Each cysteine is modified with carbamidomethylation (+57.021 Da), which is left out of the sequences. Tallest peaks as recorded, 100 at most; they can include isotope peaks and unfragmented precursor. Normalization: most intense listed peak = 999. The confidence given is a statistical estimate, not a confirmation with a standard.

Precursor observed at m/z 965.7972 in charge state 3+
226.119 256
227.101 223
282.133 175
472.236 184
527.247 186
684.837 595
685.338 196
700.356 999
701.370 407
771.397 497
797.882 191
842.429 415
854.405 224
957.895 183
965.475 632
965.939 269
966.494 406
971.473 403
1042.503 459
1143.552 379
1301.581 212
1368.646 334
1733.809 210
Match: IVDSGVQQQTNMPEPQTAEAAPQQAEK
Reliability: 90%
Other possibilities: none
Modified residues: none
Molecular formula: C120H195N35O46S
Theoretical neutral mass: 2894.3716 Da
Precursor mass error: -0.6 ppm
Explained intensity: 59%
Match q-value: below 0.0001
Protein match: Dihydrolipoamide acetyltransferase component of pyruvate dehydrogenase complex (BATR1942_10320, A0ABM5LYI3)
Position in protein: 152-178
Species: Bacillus atrophaeus
Measured neutral mass: 2894.370 Da
Order not fixed by the main ion series: I1-G5, V6-M12, P13-E14, P15-Q16, P22-K27
What each peak is: 227.101 is internal PE, 472.236 is b5, 684.837 is y13^2, 685.338 is y13^2 M+1, 700.356 is y6, 771.397 is y7, 797.882 is y15^2, 842.429 is y8, 854.405 is y16-H2O^2, 971.473 is y9, 1042.503 is y10, 1143.552 is y11

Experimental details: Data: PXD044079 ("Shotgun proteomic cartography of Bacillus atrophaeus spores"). Material from Bacillus atrophaeus ATCC 9372 was analysed. Experimental condition: strain: ATCC 9372; material: spores; extract: SDS-PAGE single band, trypsin digest. The proteins were cleaved with trypsin. Measurements were performed with Q Exactive HF as the instrument.